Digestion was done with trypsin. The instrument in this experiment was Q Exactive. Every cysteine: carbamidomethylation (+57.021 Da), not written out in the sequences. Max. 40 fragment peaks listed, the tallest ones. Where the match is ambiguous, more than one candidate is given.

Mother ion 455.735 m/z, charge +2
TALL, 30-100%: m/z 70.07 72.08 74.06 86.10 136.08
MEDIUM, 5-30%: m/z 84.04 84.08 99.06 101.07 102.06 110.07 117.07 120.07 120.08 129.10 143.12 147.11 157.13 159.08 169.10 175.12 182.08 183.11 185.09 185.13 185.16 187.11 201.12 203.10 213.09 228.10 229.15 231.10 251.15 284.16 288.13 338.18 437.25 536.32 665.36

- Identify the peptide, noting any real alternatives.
  GSTEVVYR, confident, 99%

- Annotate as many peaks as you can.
  72.08 imm V
74.06 imm T
84.04 imm E-H2O
102.06 imm E
117.07 a2
136.08 imm Y
175.12 y1
228.10 b3-H2O
338.18 y2
437.25 y3
536.32 y4
665.36 y5

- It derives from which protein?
  Basement membrane-specific heparan sulfate proteoglycan core protein isoform X1 (hspg2, A0A8M9PWV8), residues 973 to 980.

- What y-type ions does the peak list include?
  y1, y2, y3, y4 and y5.